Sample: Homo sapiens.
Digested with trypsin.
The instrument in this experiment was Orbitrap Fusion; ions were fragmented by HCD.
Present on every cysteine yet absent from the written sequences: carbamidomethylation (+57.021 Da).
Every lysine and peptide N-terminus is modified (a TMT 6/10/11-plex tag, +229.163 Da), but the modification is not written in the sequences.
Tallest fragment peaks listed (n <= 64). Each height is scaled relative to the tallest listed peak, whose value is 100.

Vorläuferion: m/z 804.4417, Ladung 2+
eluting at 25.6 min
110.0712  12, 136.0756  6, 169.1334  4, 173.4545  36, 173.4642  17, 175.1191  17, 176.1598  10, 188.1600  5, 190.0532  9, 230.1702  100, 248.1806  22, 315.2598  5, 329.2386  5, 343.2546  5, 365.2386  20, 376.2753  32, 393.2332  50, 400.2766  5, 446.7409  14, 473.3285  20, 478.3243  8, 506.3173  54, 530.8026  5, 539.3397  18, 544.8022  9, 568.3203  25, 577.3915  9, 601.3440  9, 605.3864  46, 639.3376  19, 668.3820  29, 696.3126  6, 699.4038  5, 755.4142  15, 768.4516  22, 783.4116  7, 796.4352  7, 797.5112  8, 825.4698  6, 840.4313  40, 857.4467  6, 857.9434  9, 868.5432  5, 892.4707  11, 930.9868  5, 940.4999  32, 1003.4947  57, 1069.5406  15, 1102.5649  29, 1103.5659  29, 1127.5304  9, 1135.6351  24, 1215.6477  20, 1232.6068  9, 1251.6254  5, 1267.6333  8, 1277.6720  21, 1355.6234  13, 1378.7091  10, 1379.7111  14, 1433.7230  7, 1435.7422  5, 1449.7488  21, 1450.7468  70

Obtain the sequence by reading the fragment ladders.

Taking the precursor at m/z 804.4417 with its charge of 2+, we get a neutral mass of 1606.869 Da.

y ions: C-terminus first, starting mass water plus a proton (19.018):
y1 376.2753: +357.2575 = K(+229.16)
y2 539.3397: +163.0644 = Y
y3 668.3820: +129.0423 = E
y4 783.4116: +115.0296 = D
y5 840.4313: +57.0197 = G
y6 1003.4947: +163.0634 = Y
y7 1102.5649: +99.0702 = V
y8 1215.6477: +113.0828 = L/I
The whole peptide (MH+) lies 392.23 above the last y ion, matching Y with the terminal +229.16

b series, reading in from the N-terminus, initial value a proton (1.007):
b1 393.2332: +392.2259 = Y with the terminal +229.16
b2 506.3173: +113.0841 = L/I
b3 605.3864: +99.0691 = V
b4 768.4516: +163.0652 = Y
b5 825.4698: +57.0182 = G
b6 940.4999: +115.0301 = D
b7 1069.5406: +129.0407 = E
b8 1232.6068: +163.0662 = Y
Delta mass, final b ion to full peptide (MH+ minus water): 357.26 = K(+229.16)

The peptide matched here is YLVYGDEYK; its mass is calculated as 1606.865 Da. Note that the steps do not separate L from I.

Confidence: very strong
Peaks accounted for: {"whole tag": 230.1702, "y6": 1003.4947, "b2": 506.3173, "b1": 393.2332, "b3": 605.3864, "y5": 840.4313, "y1": 376.2753, "b6": 940.4999, "y7": 1102.5649, "y7 13C": 1103.5659, "y3": 668.3820, "b4": 768.4516, "a1": 365.2386, "y8": 1215.6477, "y2": 539.3397, "b7": 1069.5406, "a3": 577.3915, "b8": 1232.6068, "a2": 478.3243, "y4": 783.4116, "immonium Y": 136.0756, "b5": 825.4698}
Likely interfering peptide: VAPEEHPVLLTEAPLNPK/3 at m/z 804.80, with b2 400.2766, y2 473.3285, b5 755.4142, y5 797.5112, y6 868.5432, b6 892.4707